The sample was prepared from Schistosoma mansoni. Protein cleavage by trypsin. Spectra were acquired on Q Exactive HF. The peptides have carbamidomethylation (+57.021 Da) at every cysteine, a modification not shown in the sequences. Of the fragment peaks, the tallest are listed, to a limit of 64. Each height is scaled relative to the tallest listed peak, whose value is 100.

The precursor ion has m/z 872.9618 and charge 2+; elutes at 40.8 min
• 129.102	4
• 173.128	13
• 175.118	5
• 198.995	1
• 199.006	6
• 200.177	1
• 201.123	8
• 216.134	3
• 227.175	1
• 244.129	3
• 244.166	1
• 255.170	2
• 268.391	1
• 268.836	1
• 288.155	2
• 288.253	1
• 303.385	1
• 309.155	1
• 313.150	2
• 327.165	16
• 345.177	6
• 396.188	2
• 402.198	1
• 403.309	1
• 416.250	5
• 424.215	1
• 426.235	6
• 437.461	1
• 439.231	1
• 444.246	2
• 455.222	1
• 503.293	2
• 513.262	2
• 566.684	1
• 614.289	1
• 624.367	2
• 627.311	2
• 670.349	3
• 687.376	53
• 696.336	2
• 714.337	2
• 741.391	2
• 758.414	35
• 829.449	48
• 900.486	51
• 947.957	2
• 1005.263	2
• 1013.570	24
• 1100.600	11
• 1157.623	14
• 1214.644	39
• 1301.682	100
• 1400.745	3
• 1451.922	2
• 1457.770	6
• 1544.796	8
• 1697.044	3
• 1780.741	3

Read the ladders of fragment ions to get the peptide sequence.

Precursor m/z 872.9618, charge 2+, neutral mass 1743.909 Da.

Take water plus a proton (19.018) as the start and read the y series from the C-terminus:
y1 175.118: +156.100 = R
y? 503.293: +328.175 = unidentified residues
y? 687.376: +184.083 = possibly P + S
y? 758.414: +71.038 = A
y? 829.449: +71.035 = A
y? 900.486: +71.037 = A
y? 1013.570: +113.084 = L/I
y? 1100.600: +87.030 = S
y? 1157.623: +57.023 = G
y? 1214.644: +57.021 = G
y? 1301.682: +87.038 = S
y? 1400.745: +99.063 = V
y? 1457.770: +57.025 = G
y? 1544.796: +87.026 = S
From the final y ion to the full peptide (MH+): 200.12 = possibly L/I + S, or T + V

b series, N-terminal end first, starting from the mass of a proton (1.007):
b2 201.123: +200.116 = possibly L/I + S, or T + V
b3 288.155: +87.032 = S
b4 345.177: +57.022 = G
b5 444.246: +99.069 = V

From these steps alone: [200.116]SGVSGGSLAAA[184.083][328.175]R. Each L may be isoleucine.

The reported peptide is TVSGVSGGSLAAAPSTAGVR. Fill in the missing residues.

200.116: TV, 200.116 by calculation
184.083: PS, 184.085 by calculation
328.175: TAGV, 328.175 by calculation
Total: 1743.912 Da calculated, 1743.909 Da from the precursor.

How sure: 0.99
Marked peaks:
| m/z | ion |
|---|---|
| 1301.682 | y15 |
| 687.376 | y7 |
| 900.486 | y10 |
| 829.449 | y9 |
| 1214.644 | y14 |
| 758.414 | y8 |
| 1013.570 | y11 |
| 327.165 | b4-H2O |
| 1157.623 | y13 |
| 173.128 | a2 |
| 1100.600 | y12 |
| 1544.796 | y18 |
| 201.123 | b2 |
| 426.235 | b5-H2O |
| 345.177 | b4 |
| 1457.770 | y17 |
| 416.250 | a5 |
| 175.118 | y1 |
| 1400.745 | y16 |
| 670.349 | y7-NH3 |
| 244.129 | int. VSG |
| 627.311 | b8-H2O |
| 503.293 | y5 |
| 741.391 | y8-NH3 |
| 513.262 | b6-H2O |
| 714.337 | b9-H2O |
| 444.246 | b5 |
| 288.155 | b3 |